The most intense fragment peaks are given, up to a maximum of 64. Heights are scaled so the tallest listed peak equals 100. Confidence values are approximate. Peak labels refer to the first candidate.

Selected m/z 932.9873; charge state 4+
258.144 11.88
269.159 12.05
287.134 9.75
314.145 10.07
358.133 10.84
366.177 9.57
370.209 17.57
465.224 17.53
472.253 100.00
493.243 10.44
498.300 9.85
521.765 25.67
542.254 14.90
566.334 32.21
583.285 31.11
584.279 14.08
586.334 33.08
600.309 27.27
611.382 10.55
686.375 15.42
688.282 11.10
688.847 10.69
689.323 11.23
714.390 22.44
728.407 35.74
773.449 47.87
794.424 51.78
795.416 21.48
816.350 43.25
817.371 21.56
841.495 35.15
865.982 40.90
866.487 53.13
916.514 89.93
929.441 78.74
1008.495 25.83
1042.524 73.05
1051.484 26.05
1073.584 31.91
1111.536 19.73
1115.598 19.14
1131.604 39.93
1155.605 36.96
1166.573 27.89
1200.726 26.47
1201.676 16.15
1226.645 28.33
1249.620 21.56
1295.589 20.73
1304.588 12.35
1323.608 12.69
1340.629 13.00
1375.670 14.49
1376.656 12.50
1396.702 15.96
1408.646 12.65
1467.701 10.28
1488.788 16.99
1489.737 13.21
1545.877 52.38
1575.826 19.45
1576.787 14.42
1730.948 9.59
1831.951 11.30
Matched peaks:
| m/z | ion |
|---|---|
| 472.253 | y5 |
| 600.309 | y6 |
| 728.407 | y7 |
| 841.495 | y8 |
| 1200.726 | y11 |
| 1545.877 | y14 |
| 773.449 | y14++ |
| 1730.948 | y17 |
| 865.982 | y17++ |
| 916.514 | y18++ |
| 1073.584 | y22++ |
| 816.350 | b6 |
| 929.441 | b7 |
| 465.224 | b7++ |
| 1042.524 | b8 |
| 521.765 | b8++ |
| 1155.605 | b9 |
| 1226.645 | b10 |
| 583.285 | y6-NH3 |
| 258.144 | int EK |
| 287.134 | int TGGA |
| 314.145 | int ANQ |
| 358.133 | int NQD |
| 493.243 | int PTFF |
| 498.300 | int KQQI |
| 866.487 | y17++ isotope |
Proposed peptide: (+42.01)-MEEKQQIILANQDGGTVTGGAPTFFVILKQPGNGK
Estimated confidence: very likely
Elemental formula: C165H266N44O52S | Precursor error: -1.1 ppm | Matched intensity: 57% | Bond coverage: 14 of 34 | Species: Mus musculus | Neutral mass: 3727.920 Da | Order not shown by the fragments: M1-Q6, N11-D13, G14-V17, G19-A21, P22-F24, F25-I27, P31-K35
Looks chimeric with: LQGELRPSFSPYLSPDSSTPYNTSLAGAPMPVTHL (4+), giving y2 269.159, y3 370.209, y7 794.424, b13 1488.788, b14 1575.826

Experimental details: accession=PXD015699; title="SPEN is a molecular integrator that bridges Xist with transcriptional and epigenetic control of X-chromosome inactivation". Sample: Mus musculus. The sample: material: nuclear extract; extract: GFP-trap immunoprecipitate. Proteins were digested with trypsin. Note that the data were acquired on Q Exactive HF-X with HCD fragmentation.